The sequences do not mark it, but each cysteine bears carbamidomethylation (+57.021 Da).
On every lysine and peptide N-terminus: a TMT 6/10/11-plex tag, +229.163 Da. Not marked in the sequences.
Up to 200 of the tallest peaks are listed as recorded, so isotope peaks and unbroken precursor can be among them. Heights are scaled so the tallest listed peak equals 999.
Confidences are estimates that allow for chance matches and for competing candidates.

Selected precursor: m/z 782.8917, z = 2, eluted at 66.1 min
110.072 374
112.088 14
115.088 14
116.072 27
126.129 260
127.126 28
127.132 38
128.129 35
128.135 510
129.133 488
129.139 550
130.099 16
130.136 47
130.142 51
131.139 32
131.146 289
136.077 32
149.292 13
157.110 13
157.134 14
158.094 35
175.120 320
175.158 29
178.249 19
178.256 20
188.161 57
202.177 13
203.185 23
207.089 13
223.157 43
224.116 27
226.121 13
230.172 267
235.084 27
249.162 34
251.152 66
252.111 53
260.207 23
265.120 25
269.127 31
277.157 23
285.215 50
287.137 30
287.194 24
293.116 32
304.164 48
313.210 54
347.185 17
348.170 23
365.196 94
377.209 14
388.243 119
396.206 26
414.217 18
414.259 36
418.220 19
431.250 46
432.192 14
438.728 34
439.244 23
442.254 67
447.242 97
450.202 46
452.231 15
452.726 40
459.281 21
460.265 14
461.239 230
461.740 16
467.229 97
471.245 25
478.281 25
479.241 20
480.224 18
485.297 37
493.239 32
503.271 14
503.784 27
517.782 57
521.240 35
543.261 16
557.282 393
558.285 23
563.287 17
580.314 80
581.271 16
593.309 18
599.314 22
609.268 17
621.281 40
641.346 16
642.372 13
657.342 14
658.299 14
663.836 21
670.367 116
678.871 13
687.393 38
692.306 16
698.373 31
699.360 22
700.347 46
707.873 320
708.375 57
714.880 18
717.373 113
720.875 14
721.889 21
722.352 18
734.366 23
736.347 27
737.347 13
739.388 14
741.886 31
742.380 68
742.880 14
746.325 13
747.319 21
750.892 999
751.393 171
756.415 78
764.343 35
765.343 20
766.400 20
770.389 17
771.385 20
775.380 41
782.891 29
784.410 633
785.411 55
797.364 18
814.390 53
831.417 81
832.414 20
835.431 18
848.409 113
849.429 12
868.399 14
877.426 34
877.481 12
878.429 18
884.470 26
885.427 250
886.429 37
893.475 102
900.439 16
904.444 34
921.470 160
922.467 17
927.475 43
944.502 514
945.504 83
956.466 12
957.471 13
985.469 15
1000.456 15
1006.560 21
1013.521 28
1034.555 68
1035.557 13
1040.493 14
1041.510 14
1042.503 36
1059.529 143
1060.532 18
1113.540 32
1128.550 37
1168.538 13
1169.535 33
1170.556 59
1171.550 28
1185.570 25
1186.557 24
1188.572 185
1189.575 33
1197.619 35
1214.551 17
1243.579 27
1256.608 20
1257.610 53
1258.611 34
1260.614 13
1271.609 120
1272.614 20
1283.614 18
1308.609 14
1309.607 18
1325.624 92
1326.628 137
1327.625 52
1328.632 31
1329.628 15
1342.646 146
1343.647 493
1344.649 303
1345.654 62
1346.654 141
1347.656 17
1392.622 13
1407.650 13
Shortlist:
1. M[Oxidation]EDLNHLYER (prob. 99%)
Modified residues: oxidation on M1; Elemental formula: C64[13C]4H106N17[15N]O22S; Calculated mass: 1563.7554 Da; Matched intensity: 60%; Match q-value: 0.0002; Protein: LUD domain-containing protein (Dhaf_3084, B8G046); Location: 1-10; Protein's organism: Desulfitobacterium hafniense
Fragment annotation:
750.89: p-64(2+)
784.41: b5-64
129.14: tag reporter
944.50: y7
128.14: tag reporter
129.13: tag reporter
557.28: b3-64
110.07: imm(H)
175.12: y1
131.15: tag reporter
230.17: tag ion
126.13: tag reporter
1188.57: y9
751.39: p-64(2+)+i
921.47: b6-64
1059.53: y8
670.37: b4-64
848.41: b5
717.37: y5
467.23: y3
365.20: int. LNH
945.50: y7+i
831.42: y6
580.31: y4
1034.56: b7-64
442.25: b2-64
1170.56: y9-18
785.41: b5-64+i
814.39: y6-17
130.14: tag reporter
304.16: y2
130.14: tag reporter
450.20: y3-17
700.35: y5-17
927.48: y7-17
621.28: b3
127.13: tag reporter
1042.50: y8-17
128.13: tag reporter
158.09: y1-17
1197.62: b8-64
1189.58: y9+i
136.08: imm(Y)
493.24: b6(2+)
131.14: tag reporter
287.14: y2-17
782.89: p(2+)
1171.55: y9-18+i
127.13: tag reporter
478.28: int. LNHL
558.29: b3-64+i
734.37: b4
699.36: y5-18
832.41: y6+i
1060.53: y8+i
414.22: int. HLY
480.22: int. DLNH
922.47: b6-64+i
563.29: y4-17
543.26: int. HLYE
985.47: b6
377.21: b1
112.09: imm(R-17)
157.11: y1-18
1035.56: b7-64+i
957.47: a6

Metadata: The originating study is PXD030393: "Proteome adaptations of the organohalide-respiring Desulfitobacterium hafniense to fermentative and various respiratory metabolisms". This one is from Desulfitobacterium hafniense DCB-2. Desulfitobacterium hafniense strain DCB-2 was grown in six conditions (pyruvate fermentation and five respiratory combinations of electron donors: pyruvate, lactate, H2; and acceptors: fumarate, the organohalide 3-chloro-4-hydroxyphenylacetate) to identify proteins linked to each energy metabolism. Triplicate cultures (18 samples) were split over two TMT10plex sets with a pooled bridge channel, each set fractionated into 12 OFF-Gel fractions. Conditions of this sample: strain: DCB-2; material: cells; extract: OFF-Gel peptide fraction; fraction: 02. Proteins were digested with trypsin. Fragmentation by HCD; spectra measured on Orbitrap Fusion Lumos.